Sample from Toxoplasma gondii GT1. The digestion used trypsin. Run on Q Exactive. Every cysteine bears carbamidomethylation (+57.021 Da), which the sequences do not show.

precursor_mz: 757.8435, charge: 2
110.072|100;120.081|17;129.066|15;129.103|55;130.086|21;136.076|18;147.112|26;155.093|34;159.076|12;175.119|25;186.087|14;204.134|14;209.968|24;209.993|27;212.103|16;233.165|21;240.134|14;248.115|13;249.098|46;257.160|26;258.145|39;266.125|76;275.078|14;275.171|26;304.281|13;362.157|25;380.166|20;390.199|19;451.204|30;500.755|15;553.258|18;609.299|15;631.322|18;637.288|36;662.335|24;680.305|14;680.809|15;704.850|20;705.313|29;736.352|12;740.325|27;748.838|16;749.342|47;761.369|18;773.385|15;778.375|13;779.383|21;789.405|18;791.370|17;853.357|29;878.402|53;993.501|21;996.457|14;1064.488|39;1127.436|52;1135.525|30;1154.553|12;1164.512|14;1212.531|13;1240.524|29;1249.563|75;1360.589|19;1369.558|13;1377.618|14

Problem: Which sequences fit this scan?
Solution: HQNAWSECNIQK, probability 99%

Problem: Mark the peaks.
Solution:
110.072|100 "imm(H)";120.081|17 "?";129.066|15 "?";129.103|55 "y1-H2O+";130.086|21 "y1-NH3+";136.076|18 "?";147.112|26 "y1+";155.093|34 "?";159.076|12 "?";175.119|25 "?";186.087|14 "int(NA)";204.134|14 "?";209.968|24 "?";209.993|27 "?";212.103|16 "?";233.165|21 "?";240.134|14 "?";248.115|13 "b2-H2O+";249.098|46 "b2-NH3+";257.160|26 "y2-H2O+";258.145|39 "y2-NH3+";266.125|76 "b2+";275.078|14 "int(CN)";275.171|26 "y2+";304.281|13 "?";362.157|25 "b3-H2O+";380.166|20 "b3+";390.199|19 "?";451.204|30 "b4+";500.755|15 "?";553.258|18 "?";609.299|15 "?";631.322|18 "?";637.288|36 "b5+";662.335|24 "y5+";680.305|14 "y11-H2O++";680.809|15 "y11-NH3++";704.850|20 "?";705.313|29 "?";736.352|12 "?";740.325|27 "?";748.838|16 "precursor-H2O++";749.342|47 "?";761.369|18 "?";773.385|15 "?";778.375|13 "?";779.383|21 "?";789.405|18 "?";791.370|17 "y6+";853.357|29 "b7+";878.402|53 "y7+";993.501|21 "?";996.457|14 "?";1064.488|39 "y8+";1127.436|52 "b9+";1135.525|30 "y9+";1154.553|12 "?";1164.512|14 "?";1212.531|13 "?";1240.524|29 "b10+";1249.563|75 "y10+";1360.589|19 "y11-NH3+";1369.558|13 "?";1377.618|14 "y11+"

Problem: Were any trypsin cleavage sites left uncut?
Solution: No missed sites.